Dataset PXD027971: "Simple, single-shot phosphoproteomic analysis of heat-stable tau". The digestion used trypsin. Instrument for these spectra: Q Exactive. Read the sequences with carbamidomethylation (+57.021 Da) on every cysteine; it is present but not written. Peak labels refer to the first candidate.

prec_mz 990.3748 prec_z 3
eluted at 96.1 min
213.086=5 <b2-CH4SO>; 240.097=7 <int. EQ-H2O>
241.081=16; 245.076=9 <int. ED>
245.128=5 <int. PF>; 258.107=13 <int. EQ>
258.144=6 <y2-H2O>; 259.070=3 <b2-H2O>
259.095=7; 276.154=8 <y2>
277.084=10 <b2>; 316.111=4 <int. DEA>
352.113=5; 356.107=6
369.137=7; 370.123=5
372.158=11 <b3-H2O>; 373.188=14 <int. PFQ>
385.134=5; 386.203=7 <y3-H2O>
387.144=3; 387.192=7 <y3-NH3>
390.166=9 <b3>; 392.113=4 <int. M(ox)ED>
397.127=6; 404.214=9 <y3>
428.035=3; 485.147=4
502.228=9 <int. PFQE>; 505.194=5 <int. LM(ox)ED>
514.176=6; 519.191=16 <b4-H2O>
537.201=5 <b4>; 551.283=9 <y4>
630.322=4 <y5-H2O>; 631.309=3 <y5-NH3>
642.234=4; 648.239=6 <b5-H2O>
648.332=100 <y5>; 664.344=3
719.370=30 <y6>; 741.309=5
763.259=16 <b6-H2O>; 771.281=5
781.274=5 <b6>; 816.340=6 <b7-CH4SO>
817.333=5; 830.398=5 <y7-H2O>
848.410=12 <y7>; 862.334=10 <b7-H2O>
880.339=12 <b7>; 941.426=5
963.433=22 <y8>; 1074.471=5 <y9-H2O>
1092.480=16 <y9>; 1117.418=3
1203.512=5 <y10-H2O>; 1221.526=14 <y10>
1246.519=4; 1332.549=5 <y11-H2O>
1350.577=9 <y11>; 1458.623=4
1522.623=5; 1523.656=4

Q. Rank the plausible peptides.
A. EM(ox)LM(ox)EDVGS(ph)EEEQEEEDEAPFQEK 99%